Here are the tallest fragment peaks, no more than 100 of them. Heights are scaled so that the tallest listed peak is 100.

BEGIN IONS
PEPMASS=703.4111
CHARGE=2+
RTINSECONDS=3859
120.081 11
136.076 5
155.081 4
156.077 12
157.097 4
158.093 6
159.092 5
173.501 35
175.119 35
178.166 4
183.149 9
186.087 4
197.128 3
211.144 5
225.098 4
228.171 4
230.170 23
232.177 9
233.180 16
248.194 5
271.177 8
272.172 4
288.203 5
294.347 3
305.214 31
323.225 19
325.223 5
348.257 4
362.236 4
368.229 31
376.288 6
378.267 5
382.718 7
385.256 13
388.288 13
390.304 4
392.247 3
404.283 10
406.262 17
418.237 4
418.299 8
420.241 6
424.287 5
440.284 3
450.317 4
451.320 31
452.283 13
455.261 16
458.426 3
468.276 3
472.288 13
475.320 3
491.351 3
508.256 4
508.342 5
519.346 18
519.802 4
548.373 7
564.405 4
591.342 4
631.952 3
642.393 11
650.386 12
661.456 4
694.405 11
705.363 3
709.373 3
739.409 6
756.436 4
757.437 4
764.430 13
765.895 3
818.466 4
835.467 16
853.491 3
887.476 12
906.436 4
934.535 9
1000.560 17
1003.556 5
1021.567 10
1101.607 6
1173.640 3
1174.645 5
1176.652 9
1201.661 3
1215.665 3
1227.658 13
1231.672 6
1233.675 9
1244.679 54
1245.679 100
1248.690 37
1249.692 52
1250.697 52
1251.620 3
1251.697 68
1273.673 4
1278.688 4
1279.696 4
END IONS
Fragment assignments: 175.119 = y(1); 288.203 = y(2); 385.256 = y(3); 472.288 = y(4); 642.393 = y(6); 756.436 = y(7); 887.476 = y(8); 1000.560 = y(9); 406.262 = b(1); 519.346 = b(2); 650.386 = b(3); 764.430 = b(4); 835.467 = b(5); 934.535 = b(6); 1021.567 = b(7); 158.093 = y(1)-NH3; 271.177 = y(2)-NH3; 368.229 = y(3)-NH3; 455.261 = y(4)-NH3; 739.409 = y(7)-NH3; 1003.556 = b(7)-H2O; 378.267 = a(1); 491.351 = a(2); 694.405 = p-H2O^2+; 305.214 = cleaved tag
Ranked matches:
1. (tmtpro)-TLMNAVSPLR (99%)
Chemical formula: C55[13C]7H109N15[15N]2O17S | Calculated monoisotopic mass: 1404.8084 Da | Precursor error: -0.5 ppm | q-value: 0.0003 | Neutral mass: 1404.808 Da

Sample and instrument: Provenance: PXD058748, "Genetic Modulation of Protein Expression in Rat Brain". Organism(s): Rattus norvegicus. Sample details: material: whole brain. The peptides result from digestion with trypsin. MS instrument: Orbitrap Fusion | fragmentation: HCD.